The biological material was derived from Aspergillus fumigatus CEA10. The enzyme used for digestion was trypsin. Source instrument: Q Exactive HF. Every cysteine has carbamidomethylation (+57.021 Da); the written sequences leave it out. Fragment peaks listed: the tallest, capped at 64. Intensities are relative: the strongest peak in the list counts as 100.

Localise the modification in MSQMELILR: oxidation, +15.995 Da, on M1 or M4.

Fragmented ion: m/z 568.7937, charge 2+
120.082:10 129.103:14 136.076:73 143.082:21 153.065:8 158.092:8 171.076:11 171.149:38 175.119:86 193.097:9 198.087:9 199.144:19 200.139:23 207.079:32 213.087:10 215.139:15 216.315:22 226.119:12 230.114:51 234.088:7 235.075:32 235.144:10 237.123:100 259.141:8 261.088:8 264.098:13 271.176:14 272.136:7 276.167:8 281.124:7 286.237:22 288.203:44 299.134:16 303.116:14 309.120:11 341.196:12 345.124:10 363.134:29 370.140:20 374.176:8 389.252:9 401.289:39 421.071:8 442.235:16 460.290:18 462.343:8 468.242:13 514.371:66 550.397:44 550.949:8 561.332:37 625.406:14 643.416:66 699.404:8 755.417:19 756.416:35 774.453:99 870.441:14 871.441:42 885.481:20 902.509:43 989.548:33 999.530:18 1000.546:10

Looking at y6 at 774.453, y7 at 902.509 and y8 at 989.548, the match is with M1, not with M4. M[+15.9949]SQMELILR, modified at M1.

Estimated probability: 99%
Ion assignments:
| m/z | ion |
|---|---|
| 175.12 | y1 |
| 288.20 | y2 |
| 401.29 | y3 |
| 514.37 | y4 |
| 643.42 | y5 |
| 774.45 | y6 |
| 902.51 | y7 |
| 989.55 | y8 |
| 235.08 | b2 |
| 363.13 | b3 |
| 158.09 | y1-NH3 |
| 271.18 | y2-NH3 |
| 625.41 | y5-H2O |
| 885.48 | y7-NH3 |
| 171.08 | b2-CH4SO |
| 299.13 | b3-CH4SO |
| 345.12 | b3-H2O |
| 207.08 | a2 |
| 261.09 | internal ME |
| 374.18 | internal MEL |